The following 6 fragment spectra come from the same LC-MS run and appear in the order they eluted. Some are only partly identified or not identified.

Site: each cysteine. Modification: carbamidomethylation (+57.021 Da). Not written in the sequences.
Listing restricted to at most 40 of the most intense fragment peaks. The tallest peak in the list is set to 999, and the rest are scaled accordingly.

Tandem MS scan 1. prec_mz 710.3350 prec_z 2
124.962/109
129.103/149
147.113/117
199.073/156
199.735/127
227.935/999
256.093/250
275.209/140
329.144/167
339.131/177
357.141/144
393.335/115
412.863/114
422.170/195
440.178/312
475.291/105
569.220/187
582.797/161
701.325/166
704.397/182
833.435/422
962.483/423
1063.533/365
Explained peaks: 147.113 is y1 +K, 275.209 is y2 +K, 475.291 is y4 +EA, 704.397 is y6 +QT, 833.435 is y7 +E, 962.483 is y8 +E, 1063.533 is y9 +T, 582.797 is y10++ +T, 199.073 is b2 +TN[Ammonia-loss], 256.093 is b3 +G, 357.141 is b4 +T, 129.103 is y1-H2O, 339.131 is b4-H2O, 440.178 is b5-H2O, 569.220 is b6-H2O, 329.144 is a4, 701.325 is p-H2O++
Rank 1: TN[Ammonia-loss]GTTEEQTEAKK
Est. probability: 0.75
Observed mass: 1418.655 Da

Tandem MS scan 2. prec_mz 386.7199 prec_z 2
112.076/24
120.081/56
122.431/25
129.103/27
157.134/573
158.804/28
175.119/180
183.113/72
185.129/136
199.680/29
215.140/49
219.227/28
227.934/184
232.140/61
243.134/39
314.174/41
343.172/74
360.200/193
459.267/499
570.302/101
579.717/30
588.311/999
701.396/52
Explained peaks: 175.119 is y1 +R, 232.140 is y2 +G, 360.200 is y3 +Q, 459.267 is y4 +V, 588.311 is y5 +E, 701.396 is y6 +L, 185.129 is b2 +AL, 314.174 is b3 +E, 343.172 is y3-NH3, 570.302 is y5-H2O, 157.134 is a2, 215.140 is int LE-CO, 243.134 is int LE
Rank 1: ALEVQGR
Est. probability: 0.99
Formula: C32H57N11O11
Calculated mass: 771.4239 Da
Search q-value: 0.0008
Observed mass: 771.425 Da
Order taken from the database: none

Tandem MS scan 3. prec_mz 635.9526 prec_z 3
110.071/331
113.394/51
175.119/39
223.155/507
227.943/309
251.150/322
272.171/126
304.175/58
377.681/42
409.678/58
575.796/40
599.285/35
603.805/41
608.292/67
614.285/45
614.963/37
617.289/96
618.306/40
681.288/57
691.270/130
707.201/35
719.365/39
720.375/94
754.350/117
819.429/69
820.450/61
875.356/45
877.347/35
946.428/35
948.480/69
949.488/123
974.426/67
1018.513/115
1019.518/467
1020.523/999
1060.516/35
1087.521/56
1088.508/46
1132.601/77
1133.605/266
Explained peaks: 175.119 is y1 +R, 681.288 is y5, 409.678 is y6++ +H, 691.270 is b5, 875.356 is b7 +PS, 974.426 is b8 +V, 1087.521 is b9 +L, 617.289 is y5-CH4SO, 754.350 is y6-CH4SO, 377.681 is y6-CH4SO++, 599.285 is y10-NH3++, 946.428 is a8, 110.071 is imm. H
Rank 1: MCRQDPSVLHTEEM[Oxidation]R selected as M+1
Est. probability: 0.85
Formula: C75H125N25O27S3
Calculated mass: 1903.8339 Da
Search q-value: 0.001
Protein's organism: Mus musculus
Observed mass: 1904.836 Da (M+1 peak)
Order taken from the database: M1-D5, P6-S7, T11-M14

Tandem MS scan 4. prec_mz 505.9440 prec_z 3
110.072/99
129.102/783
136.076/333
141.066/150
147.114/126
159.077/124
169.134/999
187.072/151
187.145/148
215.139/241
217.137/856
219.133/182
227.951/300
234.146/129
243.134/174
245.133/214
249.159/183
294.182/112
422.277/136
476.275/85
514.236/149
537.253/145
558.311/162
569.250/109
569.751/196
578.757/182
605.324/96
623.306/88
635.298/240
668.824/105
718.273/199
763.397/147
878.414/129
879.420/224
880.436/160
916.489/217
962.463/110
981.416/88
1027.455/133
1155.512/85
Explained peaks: 147.114 is y1 +K, 294.182 is y2 +F, 422.277 is y3 +K, 916.489 is y7, 558.311 is y9++ +AK, 187.072 is b2 +AD, 129.102 is y1-H2O, 159.077 is a2, 110.072 is imm. H
Rank 1: ADTIAKN[Deamidated]ELHKFK
Est. probability: 0.85
Formula: C68H110N18O21
Calculated mass: 1514.8093 Da
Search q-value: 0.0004
Observed mass: 1514.810 Da
Order taken from the database: A1-D2, T3-I4, A5-K6, N7-H10

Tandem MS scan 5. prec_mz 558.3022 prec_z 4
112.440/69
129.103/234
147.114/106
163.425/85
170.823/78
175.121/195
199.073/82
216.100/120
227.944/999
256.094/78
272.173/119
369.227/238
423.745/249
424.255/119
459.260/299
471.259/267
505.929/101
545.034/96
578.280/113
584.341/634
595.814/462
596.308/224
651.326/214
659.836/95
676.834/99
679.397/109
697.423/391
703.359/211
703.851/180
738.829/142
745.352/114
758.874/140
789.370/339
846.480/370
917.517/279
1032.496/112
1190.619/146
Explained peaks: 175.121 is y1 +R, 846.480 is y8, 423.745 is y8++, 917.517 is y9 +A, 459.260 is y9++, 1190.619 is y12 +GSQ[Deamidated], 595.814 is y12++, 659.836 is y13++ +Q, 703.359 is y14++ +S, 471.259 is b5, 584.341 is b6 +L, 697.423 is b7 +L, 651.326 is y13-NH3++, 758.874 is y15-NH3++, 216.100 is int QS
Rank 1: KAAAELLQSQGSQ[Deamidated]AGGSQTLKR
Est. probability: 0.85
Formula: C92H160N30O34
Calculated mass: 2229.1713 Da
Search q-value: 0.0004
Protein's organism: Mus musculus
Observed mass: 2229.180 Da
Order taken from the database: K1-E5, G11-Q13, G15-K21

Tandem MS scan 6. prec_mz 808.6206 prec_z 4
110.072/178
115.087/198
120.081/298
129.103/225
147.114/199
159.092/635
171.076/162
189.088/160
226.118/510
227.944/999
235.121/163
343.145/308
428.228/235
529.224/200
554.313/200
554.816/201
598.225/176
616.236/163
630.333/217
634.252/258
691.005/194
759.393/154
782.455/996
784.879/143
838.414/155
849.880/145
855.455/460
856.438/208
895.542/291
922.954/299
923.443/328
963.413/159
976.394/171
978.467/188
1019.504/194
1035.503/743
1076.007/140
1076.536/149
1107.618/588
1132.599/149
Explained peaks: 147.114 is y1 +K, 782.455 is y7, 895.542 is y8 +L, 1107.618 is y10 +PD, 554.313 is y10++, 922.954 is y15++, 1035.503 is y17++ +PQ, 189.088 is b2 +ST, 634.252 is b7, 976.394 is b10 +PMN, 129.103 is y1-H2O, 978.467 is y16-NH3++, 171.076 is b2-H2O, 616.236 is b7-H2O, 226.118 is int PQ, 235.121 is int PH, 343.145 is int PMN, 529.224 is int PMNW, 110.072 is imm. H, 120.081 is imm. F, 159.092 is imm. W, 554.816 is y10++ 13C
Rank 1: STSGPGM[Oxidation]PMNWPQFEEW[Dioxidation]NPDLPHTTAKK
Est. probability: 0.25
Runners-up: STSGP[Oxidation]GMPMNWPQFEEW[Dioxidation]NPDLPHTTAKK, probability 0.10
Observed mass: 3230.453 Da

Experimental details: The study's record names Mus musculus and Heterocephalus glaber. Experimental condition: extract: in-gel tryptic digest. Proteins were subjected to digestion with trypsin. The measurements used Orbitrap Exploris 480 as the mass spectrometer and HCD for fragmentation.